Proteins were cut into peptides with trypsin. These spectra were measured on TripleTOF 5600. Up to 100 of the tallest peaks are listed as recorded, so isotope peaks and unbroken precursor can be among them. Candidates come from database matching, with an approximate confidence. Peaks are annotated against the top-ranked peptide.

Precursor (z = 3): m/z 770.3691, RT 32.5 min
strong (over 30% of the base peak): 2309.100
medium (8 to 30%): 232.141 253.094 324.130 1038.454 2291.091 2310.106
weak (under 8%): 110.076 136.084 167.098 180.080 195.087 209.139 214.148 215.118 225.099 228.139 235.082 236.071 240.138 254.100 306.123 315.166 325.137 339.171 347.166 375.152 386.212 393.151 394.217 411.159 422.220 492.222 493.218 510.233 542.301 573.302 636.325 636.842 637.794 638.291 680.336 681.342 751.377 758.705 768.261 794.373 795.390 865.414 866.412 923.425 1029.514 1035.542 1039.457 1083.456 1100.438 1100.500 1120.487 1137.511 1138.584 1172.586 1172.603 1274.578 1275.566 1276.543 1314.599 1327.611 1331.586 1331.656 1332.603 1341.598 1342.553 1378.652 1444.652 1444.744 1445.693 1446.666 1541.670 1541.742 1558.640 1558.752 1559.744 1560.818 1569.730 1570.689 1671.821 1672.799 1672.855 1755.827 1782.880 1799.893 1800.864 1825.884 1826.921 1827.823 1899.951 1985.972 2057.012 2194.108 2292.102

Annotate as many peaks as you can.
internal GH 195.09 | y2-NH3+ 215.12 | a2+ 225.10 | y2+ 232.14 | b2-H2O+ 235.08 | b2+ 253.09 | b2+ isotope 254.10 | b3-H2O+ 306.12 | internal SVQ 315.17 | b3+ 324.13 | y3+ 347.17 | b4-H2O+ 393.15 | b4+ 411.16 | b5-H2O+ 492.22 | b5+ 510.23 | b12++ 636.33 | y11++ 637.79 | b6+ 638.29 | y6+ 680.34 | y6+ isotope 681.34 | b7+ 751.38 | y7+ 794.37 | b8+ 865.41 | b8+ isotope 866.41 | y8+ 923.43 | b10+ 1035.54 | y9+ 1038.45 | y9+ isotope 1039.46 | y10-NH3+ 1120.49 | y10+ 1137.51 | b11+ 1172.60 | y11+ 1274.58 | y12+ 1331.59 | y14+ 1558.75 | y14+ isotope 1559.74 | y15+ 1671.82 | b17+ 1799.89 | y18+ 1985.97 | y19+ 2057.01 | precursor+ 2309.10 | precursor+ isotope 2310.11

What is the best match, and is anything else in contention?
DHASVQINIGHVDENGLYDGR, probability 0.99